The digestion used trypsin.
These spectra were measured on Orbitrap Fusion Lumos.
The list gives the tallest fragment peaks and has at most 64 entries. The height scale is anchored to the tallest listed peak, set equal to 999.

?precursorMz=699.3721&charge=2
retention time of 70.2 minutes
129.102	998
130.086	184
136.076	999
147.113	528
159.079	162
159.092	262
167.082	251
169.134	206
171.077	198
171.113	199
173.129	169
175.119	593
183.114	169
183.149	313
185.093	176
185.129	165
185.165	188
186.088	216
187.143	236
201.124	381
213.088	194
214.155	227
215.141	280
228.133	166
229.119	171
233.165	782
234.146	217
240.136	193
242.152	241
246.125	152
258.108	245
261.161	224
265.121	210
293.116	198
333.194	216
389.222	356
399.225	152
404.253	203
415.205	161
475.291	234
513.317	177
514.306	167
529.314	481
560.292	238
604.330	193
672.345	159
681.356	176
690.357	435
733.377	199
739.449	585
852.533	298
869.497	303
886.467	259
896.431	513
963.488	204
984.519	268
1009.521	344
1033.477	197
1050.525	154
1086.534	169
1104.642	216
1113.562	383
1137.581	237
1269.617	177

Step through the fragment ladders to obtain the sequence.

With m/z 699.3721 and charge 2+, the precursor has a neutral mass of 1396.730 Da.

Reading from the C-terminal end, the y series starts at water plus a proton (19.018):
y1 147.113: +128.095 = K
y2 234.146: +87.033 = S
y4 404.253: +170.107 = a gap (could be A + V, or G + L/I, in either order)
y5 475.291: +71.038 = A
y6 604.330: +129.039 = E
y7 733.377: +129.047 = E
y8 896.431: +163.054 = Y
y9 1009.521: +113.090 = L/I
y10 1137.581: +128.060 = Q
End of the y ladder to MH+: 260.16 = a gap (could be F + L/I, in either order)

b ladder as read from the N-terminus, with a proton (1.007) as the base:
b2 261.161: +260.154 = a gap (could be F + L/I, in either order)
b3 389.222: +128.061 = Q

Together the steps give (260.154 Da)QLYEEA(170.107 Da)SK, with each open stretch written as its mass. Leu and Ile weigh the same, so both are written L.

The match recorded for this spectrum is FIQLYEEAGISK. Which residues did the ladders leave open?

260.154 Da is FI, whose residues add up to 260.152.
170.107 Da is GI, whose residues add up to 170.106.
The whole peptide comes to 1396.724 Da, against 1396.730 measured.

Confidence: high, 99%
Explained peaks: y1-H2O+ 129.102 | y1-NH3+ 130.086 | imm Y 136.076 | y1+ 147.113 | a2+ 233.165 | y2+ 234.146 | internal AGI 242.152 | internal EAG 258.108 | b2+ 261.161 | b3+ 389.222 | y4+ 404.253 | y5+ 475.291 | y10-H2O++ 560.292 | y6+ 604.330 | precursor-H2O++ 690.357 | y7+ 733.377 | y8+ 896.431 | y9+ 1009.521 | y10+ 1137.581